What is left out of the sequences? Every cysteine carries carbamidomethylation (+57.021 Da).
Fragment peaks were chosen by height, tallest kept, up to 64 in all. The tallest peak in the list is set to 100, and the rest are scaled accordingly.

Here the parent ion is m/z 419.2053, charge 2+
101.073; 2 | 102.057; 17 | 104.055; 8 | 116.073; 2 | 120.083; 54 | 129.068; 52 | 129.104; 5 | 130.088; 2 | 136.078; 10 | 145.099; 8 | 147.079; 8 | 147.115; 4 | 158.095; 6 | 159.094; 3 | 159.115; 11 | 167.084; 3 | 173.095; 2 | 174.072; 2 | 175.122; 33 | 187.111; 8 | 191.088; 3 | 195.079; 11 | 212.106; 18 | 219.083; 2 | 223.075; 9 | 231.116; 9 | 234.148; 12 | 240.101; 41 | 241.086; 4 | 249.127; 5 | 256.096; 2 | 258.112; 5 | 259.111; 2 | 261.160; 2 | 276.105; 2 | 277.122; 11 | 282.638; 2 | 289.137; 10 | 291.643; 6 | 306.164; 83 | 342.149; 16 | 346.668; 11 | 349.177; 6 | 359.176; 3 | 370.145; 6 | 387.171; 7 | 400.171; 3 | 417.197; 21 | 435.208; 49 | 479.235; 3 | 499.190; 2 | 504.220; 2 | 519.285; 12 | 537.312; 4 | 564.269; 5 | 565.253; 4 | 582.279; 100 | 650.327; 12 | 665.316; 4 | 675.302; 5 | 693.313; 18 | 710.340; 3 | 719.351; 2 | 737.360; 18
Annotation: 147.115 -> y1 +K, 261.160 -> y2 +N, 479.235 -> y4 +SM, 665.316 -> y5 +W, 173.095 -> b2 +TA, 359.176 -> b3 +W, 129.104 -> y1-18, 130.088 -> y1-17, 231.116 -> y4-18(2+), 145.099 -> a2, 104.055 -> immonium M, 159.094 -> immonium W
Peptide call: TAWSMNK
Confidence: 90%
Modifications: none | Elemental formula: C36H56N10O11S | Precursor error: +13.1 ppm | Backbone bonds with an ion: 4 of 6 | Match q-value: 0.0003 | Order not shown by the fragments: T1-A2, S4-M5

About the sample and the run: The sample: material: bacterial cells; medium: meat simulation medium; time: exponential growth phase. The enzyme used for digestion was trypsin. Setup: Q Exactive HF-X, HCD.